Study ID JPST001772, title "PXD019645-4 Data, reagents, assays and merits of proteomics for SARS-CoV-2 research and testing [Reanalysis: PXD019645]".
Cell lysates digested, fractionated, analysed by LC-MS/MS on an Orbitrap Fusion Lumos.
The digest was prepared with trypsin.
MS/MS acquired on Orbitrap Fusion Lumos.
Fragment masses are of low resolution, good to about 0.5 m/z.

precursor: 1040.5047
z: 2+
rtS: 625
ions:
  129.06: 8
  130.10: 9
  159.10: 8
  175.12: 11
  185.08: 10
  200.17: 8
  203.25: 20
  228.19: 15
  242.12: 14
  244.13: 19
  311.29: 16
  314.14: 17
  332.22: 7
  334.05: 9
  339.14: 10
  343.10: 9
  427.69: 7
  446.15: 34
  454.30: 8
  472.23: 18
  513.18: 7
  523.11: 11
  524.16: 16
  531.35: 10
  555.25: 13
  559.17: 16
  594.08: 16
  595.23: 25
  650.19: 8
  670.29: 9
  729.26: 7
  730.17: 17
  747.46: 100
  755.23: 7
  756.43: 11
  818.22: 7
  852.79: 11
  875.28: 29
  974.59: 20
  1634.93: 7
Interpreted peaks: {"y5": 650.19, "y6 +P": 747.46, "y8 +VK": 974.59, "y14": 1634.93, "y14 2+": 818.22, "b2 +TT": 203.25, "b3 +E": 332.22, "b4 +N": 446.15, "b5 +I": 559.17, "y6-H2O": 729.26, "b2-H2O": 185.08, "b3-H2O": 314.14, "b7-H2O": 755.23, "b7-NH3": 756.43, "a5": 531.35, "y1 or a2": 175.12, "y7 or y15 2+": 875.28, "immonium W": 159.10}
Ranking:
1. TTENIDVSMDVKPSWTTR (99%)
PTMs: none; Precursor mass error: +0.3 ppm; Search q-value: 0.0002; Precursor neutral mass: 2078.995 Da; Order taken from the database: D6-D10, V11-K12, S14-R18